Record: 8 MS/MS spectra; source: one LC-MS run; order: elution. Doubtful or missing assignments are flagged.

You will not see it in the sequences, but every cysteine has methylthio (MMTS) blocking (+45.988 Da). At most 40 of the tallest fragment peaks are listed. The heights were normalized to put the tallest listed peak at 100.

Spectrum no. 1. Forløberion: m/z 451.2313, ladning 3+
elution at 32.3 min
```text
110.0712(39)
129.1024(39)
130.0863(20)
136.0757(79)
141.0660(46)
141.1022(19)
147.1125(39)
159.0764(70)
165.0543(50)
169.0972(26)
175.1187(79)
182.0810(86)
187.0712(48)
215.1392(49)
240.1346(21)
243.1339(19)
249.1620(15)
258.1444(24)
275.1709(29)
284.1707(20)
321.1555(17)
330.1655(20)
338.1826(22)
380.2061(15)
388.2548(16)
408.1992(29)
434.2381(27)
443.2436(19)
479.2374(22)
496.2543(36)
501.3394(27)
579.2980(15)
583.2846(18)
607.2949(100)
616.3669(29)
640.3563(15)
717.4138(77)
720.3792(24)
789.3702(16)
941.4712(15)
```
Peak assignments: 147.1125: y1 | 284.1707: y2 | 496.2543: y4 | 583.2846: y5 | 941.4712: y9 | 243.1339: b2 | 129.1024: y1-H2O | 130.0863: y1-NH3 | 215.1392: a2 | 110.0712: immonium H
ID: LEPAASSLSPDHK - 90%
Monoisotopic mass: 1350.6779 Da | Precursor error: -4.3 ppm | Cleavages seen: 6 of 12 | Order not fixed by the main ion series: L1-E2, P3-A4, A5-L8, P10-D11

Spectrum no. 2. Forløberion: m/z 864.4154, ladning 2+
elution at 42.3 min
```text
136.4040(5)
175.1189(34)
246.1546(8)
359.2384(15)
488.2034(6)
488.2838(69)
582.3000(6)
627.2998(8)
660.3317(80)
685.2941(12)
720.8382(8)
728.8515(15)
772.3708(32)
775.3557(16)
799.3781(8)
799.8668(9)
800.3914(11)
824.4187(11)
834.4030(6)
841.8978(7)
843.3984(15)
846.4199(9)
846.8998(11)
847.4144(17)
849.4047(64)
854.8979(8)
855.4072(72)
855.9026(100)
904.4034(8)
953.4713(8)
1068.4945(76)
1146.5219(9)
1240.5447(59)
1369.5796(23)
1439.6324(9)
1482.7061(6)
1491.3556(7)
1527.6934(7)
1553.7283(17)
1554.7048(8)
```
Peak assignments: 175.1189: y1 | 246.1546: y2 | 359.2384: y3 | 488.2838: y4 | 660.3317: y6 | 775.3557: y7 | 904.4034: y8 | 1146.5219: y10 | 728.8515: y13++ | 772.3708: y14++ | 582.3000: b6 | 824.4187: b8 | 953.4713: b9 | 1068.4945: b10 | 1240.5447: b12 | 1369.5796: b13 | 685.2941: b13++ | 1553.7283: b15 | 855.4072: p-H2O++ | 855.9026: p-NH3++
ID: SPSPGRLEEDGDELAR - 99%
Monoisotopic mass: 1726.8122 Da | Precursor error: +2.3 ppm | Cleavages seen: 10 of 15 | Order not fixed by the main ion series: S1-P2, P4-R6, L7-E8, G11-D12

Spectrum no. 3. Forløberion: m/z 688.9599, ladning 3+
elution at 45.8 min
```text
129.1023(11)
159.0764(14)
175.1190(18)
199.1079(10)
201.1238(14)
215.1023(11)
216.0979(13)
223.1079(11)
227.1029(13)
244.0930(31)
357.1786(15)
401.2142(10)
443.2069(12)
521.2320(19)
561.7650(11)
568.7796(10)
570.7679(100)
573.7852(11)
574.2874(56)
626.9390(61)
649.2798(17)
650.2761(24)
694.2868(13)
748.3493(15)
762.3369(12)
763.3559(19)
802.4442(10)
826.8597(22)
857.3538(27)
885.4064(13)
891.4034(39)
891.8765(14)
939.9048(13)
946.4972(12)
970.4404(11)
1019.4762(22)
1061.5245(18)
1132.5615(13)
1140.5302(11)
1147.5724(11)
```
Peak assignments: 762.3369: y13++ | 826.8597: y14++ | 939.9048: y16++ | 626.9390: y16+++ | 129.1023: y1-H2O | 159.0764: a2
ID: DAPEEEAMESSVREDENK - 60%

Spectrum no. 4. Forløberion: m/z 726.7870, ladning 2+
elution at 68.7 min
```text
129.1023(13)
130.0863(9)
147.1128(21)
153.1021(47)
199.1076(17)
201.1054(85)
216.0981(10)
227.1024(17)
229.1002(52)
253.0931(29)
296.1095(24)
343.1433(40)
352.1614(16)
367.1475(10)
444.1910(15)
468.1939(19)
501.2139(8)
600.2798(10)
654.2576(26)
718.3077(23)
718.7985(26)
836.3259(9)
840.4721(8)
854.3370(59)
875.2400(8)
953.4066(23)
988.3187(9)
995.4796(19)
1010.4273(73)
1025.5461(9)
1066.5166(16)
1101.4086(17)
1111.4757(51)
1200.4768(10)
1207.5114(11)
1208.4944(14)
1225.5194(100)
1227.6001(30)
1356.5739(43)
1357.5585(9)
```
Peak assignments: 147.1128: y1 | 296.1095: y2 | 875.2400: y7 | 988.3187: y8 | 1101.4086: y9 | 1200.4768: y10 | 253.0931: b2 | 352.1614: b3 | 129.1023: y1-H2O | 130.0863: y1-NH3
ID: DHVLLCEGEDCK - 90%
Monoisotopic mass: 1451.5553 Da | Precursor error: +2.8 ppm | Cleavages seen: 6 of 11 | Order not fixed by the main ion series: D1-H2, C6-D10

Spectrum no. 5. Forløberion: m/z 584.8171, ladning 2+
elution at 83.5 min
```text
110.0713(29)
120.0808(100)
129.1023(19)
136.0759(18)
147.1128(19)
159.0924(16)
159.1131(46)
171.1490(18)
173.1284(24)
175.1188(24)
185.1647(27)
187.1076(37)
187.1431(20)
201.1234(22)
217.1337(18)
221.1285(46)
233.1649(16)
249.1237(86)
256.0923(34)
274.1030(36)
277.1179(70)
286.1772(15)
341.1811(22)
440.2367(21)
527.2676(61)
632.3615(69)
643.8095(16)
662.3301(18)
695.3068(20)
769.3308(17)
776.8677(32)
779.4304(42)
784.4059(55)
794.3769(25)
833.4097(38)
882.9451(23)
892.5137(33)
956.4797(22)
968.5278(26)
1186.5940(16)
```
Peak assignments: 147.1128: y1 | 632.3615: y6 | 779.4304: y7 | 892.5137: y8 | 277.1179: b2 | 129.1023: y1-H2O | 249.1237: a2 | 120.0808: immonium F
ID: FEIFPTSISK - 90%
Monoisotopic mass: 1167.6176 Da | Precursor error: +1.8 ppm | Cleavages seen: 4 of 9 | Order not fixed by the main ion series: F1-E2, P5-S9

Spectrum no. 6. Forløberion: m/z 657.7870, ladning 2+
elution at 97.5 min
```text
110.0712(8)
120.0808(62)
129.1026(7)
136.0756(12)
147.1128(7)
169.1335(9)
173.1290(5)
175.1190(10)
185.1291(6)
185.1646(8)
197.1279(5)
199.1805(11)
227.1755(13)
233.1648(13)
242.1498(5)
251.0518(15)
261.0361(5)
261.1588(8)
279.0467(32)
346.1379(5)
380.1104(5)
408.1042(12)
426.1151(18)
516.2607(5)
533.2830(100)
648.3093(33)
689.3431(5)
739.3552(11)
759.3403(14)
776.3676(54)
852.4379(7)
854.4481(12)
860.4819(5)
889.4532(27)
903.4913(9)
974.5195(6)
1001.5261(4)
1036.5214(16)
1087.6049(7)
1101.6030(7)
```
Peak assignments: 175.1190: y1 | 533.2830: y4 | 648.3093: y5 | 776.3676: y6 | 889.4532: y7 | 1036.5214: y8 | 279.0467: b2 | 426.1151: b3 | 516.2607: y4-NH3 | 759.3403: y6-NH3 | 261.0361: b2-H2O | 408.1042: b3-H2O | 251.0518: a2 | 233.1648: internal FL-CO | 242.1498: internal LQ | 261.1588: internal FL | 120.0808: immonium F
ID: ECFLQDPFNR - 99%
Monoisotopic mass: 1313.5533 Da | Precursor error: +4.7 ppm | Cleavages seen: 6 of 9 | Order not fixed by the main ion series: E1-C2, P7-N9

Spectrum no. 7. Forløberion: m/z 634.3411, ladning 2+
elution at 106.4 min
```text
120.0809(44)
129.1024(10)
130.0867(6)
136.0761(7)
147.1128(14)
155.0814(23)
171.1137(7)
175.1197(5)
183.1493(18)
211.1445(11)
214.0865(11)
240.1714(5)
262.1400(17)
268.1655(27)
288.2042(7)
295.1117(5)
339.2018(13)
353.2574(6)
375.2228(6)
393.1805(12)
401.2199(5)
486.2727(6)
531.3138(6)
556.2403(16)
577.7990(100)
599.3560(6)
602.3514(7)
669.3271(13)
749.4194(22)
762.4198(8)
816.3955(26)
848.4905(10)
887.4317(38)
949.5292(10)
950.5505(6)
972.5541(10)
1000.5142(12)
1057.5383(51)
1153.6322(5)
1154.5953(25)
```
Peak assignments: 147.1128: y1 | 262.1400: y2 | 393.1805: y3 | 556.2403: y4 | 669.3271: y5 | 816.3955: y6 | 887.4317: y7 | 1000.5142: y8 | 1057.5383: y9 | 1154.5953: y10 | 577.7990: y10++ | 211.1445: b2 | 268.1655: b3 | 599.3560: b6 | 129.1024: y1-H2O | 130.0867: y1-NH3 | 183.1493: a2 | 240.1714: a3 | 155.0814: internal PG | 171.1137: internal GL | 295.1117: internal YM | 339.2018: internal PGLA | 486.2727: internal PGLAF | 120.0809: immonium F | 136.0761: immonium Y
ID: LPGLAFLYMDK - 99%
Monoisotopic mass: 1266.6682 Da | Precursor error: -0.5 ppm | Cleavages seen: 10 of 10 | Order not fixed by the main ion series: none

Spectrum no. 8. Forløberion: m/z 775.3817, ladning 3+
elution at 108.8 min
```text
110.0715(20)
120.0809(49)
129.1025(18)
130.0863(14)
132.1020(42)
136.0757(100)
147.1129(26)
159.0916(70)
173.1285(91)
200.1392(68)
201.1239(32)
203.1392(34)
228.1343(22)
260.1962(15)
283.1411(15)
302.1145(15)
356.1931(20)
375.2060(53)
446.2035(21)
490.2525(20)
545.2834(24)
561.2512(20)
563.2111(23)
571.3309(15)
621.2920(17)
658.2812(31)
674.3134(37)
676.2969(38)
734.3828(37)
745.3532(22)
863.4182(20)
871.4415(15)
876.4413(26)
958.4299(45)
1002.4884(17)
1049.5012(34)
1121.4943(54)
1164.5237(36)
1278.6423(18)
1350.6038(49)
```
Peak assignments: 147.1129: y1 | 375.2060: y3 | 571.3309: y5 | 734.3828: y6 | 871.4415: y7 | 1002.4884: y8 | 1278.6423: y10 | 228.1343: b2 | 356.1931: b3 | 129.1025: y1-H2O | 130.0863: y1-NH3 | 200.1392: a2 | 110.0715: immonium H | 136.0757: immonium Y
ID: NLQLDYADLYIMHYPVPMK - 90%
Monoisotopic mass: 2323.1381 Da | Precursor error: -6.4 ppm | Cleavages seen: 9 of 18 | Order not fixed by the main ion series: N1-L2, L4-L9, Y10-I11, P15-V16, P17-M18
Likely also present: TGDTGMLPANYVEAI (2+), giving 132.1020: y1 | 203.1392: y2 | 563.2111: b6 | 676.2969: b7 | 876.4413: y8 | 958.4299: b10 | 1121.4943: b11

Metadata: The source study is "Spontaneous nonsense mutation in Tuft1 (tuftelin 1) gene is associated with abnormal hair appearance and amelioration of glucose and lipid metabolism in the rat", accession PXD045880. Material from Rattus norvegicus was analysed. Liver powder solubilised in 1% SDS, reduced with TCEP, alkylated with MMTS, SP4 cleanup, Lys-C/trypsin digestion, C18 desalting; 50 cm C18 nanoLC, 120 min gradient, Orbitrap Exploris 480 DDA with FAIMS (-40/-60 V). Experimental condition: strain: BXH6 recombinant inbred; material: liver; genotype: wild type. Protein digestion was performed with trypsin. The measurements used Orbitrap Exploris 480 as the mass spectrometer and HCD for fragmentation.